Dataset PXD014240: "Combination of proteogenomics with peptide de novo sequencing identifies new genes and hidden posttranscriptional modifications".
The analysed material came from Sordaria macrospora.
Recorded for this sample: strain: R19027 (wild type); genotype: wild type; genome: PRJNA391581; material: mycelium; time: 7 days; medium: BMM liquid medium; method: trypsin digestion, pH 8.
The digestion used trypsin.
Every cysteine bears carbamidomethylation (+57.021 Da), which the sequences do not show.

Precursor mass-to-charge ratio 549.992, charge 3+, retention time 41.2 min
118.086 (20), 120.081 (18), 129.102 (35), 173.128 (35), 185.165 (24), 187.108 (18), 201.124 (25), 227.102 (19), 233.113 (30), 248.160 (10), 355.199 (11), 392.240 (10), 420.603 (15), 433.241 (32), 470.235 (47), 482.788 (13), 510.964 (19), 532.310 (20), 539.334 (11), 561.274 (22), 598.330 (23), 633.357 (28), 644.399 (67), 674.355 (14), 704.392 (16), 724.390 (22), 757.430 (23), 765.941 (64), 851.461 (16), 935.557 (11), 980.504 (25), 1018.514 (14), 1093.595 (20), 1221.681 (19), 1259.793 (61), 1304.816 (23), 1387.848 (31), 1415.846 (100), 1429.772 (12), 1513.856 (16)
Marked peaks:
| m/z | ion |
|---|---|
| 118.09 | y1 |
| 233.11 | y2 |
| 470.24 | b4 |
| 598.33 | b5 |
| 482.79 | b8²⁺ |
| 539.33 | b9²⁺ |
| 644.40 | b11²⁺ |
| 1415.85 | b12 |
| 765.94 | b13²⁺ |
| 1513.86 | b13-NH3 |
| 757.43 | b13-NH3²⁺ |
| 1387.85 | a12 |
Ranked matches:
  RPTDKPLRLPLQDV (confident)
Chemical formula: C73H126N22O21
Calculated mass: 1646.9468 Da
Share of listed intensity explained: 43%
Bonds covered: 7 of 13
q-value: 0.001
Protein match: Elongation factor 1-alpha (TEF, Q09069)